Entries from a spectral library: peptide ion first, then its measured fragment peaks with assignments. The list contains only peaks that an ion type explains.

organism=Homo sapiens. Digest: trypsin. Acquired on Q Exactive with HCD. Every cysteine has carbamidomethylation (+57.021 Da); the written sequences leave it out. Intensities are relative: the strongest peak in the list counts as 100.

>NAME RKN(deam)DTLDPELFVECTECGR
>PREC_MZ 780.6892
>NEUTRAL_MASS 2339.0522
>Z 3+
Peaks
112.086 ... 13 (imm. R-17)
120.081 ... 75 (imm. F)
133.043 ... 13 (imm. C(cam))
158.092 ... 11 (y1-17)
175.118 ... 43 (y1)
199.107 ... 25 (internal-PE-28)
227.102 ... 44 (internal-PE)
232.140 ... 13 (y2)
285.203 ... 16 (b2)
340.186 ... 21 (internal-PEL)
392.169 ... 25 (y3)
400.230 ... 25 (b3)
422.711 ... 23 (b7^2)
515.252 ... 14 (b4)
521.213 ... 17 (y4)
535.758 ... 27 (b9^2)
592.297 ... 62 (b10^2)
622.259 ... 31 (y5)
665.834 ... 60 (b11^2)
715.368 ... 51 (b12^2)
729.382 ... 10 (b6)
748.828 ... 28 (y12^2)
775.011 ... 15 (precursor-17^3)
827.383 ... 12 (b7-17)
844.414 ... 86 (b7)
859.906 ... 11 (b14^2)
911.328 ... 100 (y7)
1010.399 ... 58 (y8)
1070.506 ... 22 (b9)
1157.467 ... 43 (y9)
1183.596 ... 16 (b10)
1270.548 ... 12 (y10)
//
Reliability: very high

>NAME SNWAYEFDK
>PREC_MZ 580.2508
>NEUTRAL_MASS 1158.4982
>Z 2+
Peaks
120.080 ... 34 (imm. F)
129.102 ... 51 (y1-18)
130.086 ... 21 (y1-17)
136.075 ... 44 (imm. Y)
147.112 ... 35 (y1)
159.091 ... 100 (imm. W)
174.087 ... 9 (a2)
185.055 ... 20 (b2-17)
202.082 ... 57 (b2)
207.113 ... 12 (internal-AY-28)
235.108 ... 11 (internal-AY)
258.121 ... 8 (internal-WA)
262.139 ... 27 (y2)
265.117 ... 10 (internal-YE-28)
293.113 ... 15 (internal-YE)
371.135 ... 10 (b3-17)
388.161 ... 23 (b3)
409.207 ... 26 (y3)
442.171 ... 9 (b4-17)
471.205 ... 6 (y7-17^2)
479.718 ... 16 (y7^2)
520.235 ... 8 (y4-18)
538.249 ... 17 (y4)
571.740 ... 9 (precursor-17^2)
701.311 ... 59 (y5)
772.346 ... 60 (y6)
958.428 ... 56 (y7)
//
Reliability: very high